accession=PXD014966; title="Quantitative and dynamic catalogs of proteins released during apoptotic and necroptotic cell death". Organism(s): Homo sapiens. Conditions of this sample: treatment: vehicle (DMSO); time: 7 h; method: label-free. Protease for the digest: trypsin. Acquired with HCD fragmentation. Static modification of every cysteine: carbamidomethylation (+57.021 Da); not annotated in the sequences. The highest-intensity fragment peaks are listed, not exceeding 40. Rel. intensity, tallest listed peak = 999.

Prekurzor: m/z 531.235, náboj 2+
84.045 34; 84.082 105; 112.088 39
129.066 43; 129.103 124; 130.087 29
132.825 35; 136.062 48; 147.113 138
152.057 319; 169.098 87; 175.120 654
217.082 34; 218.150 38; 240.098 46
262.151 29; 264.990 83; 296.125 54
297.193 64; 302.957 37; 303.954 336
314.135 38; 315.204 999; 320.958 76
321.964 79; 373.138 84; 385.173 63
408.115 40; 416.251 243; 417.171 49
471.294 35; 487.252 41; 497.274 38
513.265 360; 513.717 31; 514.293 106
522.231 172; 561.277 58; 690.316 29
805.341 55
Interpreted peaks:
imm E-H2O	84.045
imm R-NH3	112.088
y1	175.120
b2-NH3	240.098
y2	262.151
int QDE	373.138
precursor-H2O²⁺	522.231
y5	561.277
y6	690.316
y7	805.341
Match: QQDENNASR
Estimated confidence: 0.99
Lower-ranked matches: none
Elemental formula: C39H64N16O19; Monoisotopic mass: 1060.4534 Da; Matched intensity: 24%; Source protein: Serine/threonine-protein kinase 26 (STK26, Q9P289)